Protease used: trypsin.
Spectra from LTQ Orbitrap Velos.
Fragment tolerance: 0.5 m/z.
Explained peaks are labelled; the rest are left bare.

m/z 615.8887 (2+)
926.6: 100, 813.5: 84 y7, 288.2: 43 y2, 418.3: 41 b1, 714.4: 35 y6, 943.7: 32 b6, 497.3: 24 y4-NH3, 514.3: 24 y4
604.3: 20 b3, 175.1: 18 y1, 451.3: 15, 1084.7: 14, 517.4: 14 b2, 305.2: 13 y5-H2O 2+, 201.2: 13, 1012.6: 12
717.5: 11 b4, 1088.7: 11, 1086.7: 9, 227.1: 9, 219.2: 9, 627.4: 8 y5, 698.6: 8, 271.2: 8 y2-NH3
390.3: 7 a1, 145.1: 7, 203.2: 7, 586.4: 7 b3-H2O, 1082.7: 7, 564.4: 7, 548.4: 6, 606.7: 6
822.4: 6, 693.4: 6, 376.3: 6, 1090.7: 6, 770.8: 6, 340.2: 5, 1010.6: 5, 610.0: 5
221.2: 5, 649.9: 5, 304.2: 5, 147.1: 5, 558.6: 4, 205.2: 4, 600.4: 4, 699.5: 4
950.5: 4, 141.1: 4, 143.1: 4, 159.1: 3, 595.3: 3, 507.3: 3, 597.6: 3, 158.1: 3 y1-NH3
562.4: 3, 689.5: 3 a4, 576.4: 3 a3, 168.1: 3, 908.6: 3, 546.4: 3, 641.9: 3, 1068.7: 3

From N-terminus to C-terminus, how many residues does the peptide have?
Residue count: 8.

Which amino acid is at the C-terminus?
Residue: arginine (R).

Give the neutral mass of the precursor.
Taking the proton mass 1.00728 off the m/z and then multiplying by 2 gives 1229.763 Da.

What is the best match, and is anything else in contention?
[iTRAQ8plex]-IVSLPEIR
How sure: 0.98